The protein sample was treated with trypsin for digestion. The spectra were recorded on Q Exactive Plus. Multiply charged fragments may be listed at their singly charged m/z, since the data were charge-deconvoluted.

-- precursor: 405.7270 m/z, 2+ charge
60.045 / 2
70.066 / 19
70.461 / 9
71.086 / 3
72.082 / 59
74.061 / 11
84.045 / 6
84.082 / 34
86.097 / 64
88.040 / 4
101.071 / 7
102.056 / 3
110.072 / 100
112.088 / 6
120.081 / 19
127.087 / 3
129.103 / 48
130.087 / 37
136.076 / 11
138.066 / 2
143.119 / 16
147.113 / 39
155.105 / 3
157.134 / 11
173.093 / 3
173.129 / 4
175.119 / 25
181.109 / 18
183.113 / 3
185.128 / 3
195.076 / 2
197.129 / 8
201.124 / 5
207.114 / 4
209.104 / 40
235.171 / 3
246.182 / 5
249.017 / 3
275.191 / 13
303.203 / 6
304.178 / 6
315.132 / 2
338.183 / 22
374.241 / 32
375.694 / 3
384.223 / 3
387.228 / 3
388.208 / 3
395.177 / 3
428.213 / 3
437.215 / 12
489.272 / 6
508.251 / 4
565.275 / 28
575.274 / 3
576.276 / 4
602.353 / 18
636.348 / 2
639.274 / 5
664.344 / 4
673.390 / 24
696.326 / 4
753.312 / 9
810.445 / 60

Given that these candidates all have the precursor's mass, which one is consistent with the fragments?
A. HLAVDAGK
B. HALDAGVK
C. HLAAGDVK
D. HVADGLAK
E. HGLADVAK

B - HALDAGVK. Looking at matched b and y ions, we get 4 for A, 12 for B, 6 for C, 3 for D and 3 for E.

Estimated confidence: 99%
Assignments:
- imm. V, 72.08
- imm. K-NH3, 84.08
- imm. L/I, 86.10
- imm. D, 88.04
- imm. H, 110.07
- y1-H2O, 129.10
- y1-NH3, 130.09
- y1, 147.11
- internal AL-CO, 157.13
- a2, 181.11
- internal AL, 185.13
- b2, 209.10
- y2, 246.18
- y3, 303.20
- b3-H2O, 304.18
- y4, 374.24
- b4, 437.22
- y5, 489.27
- b5, 508.25
- b6, 565.28
- y6, 602.35
- a7, 636.35
- b7, 664.34
- y7, 673.39
- p, 810.45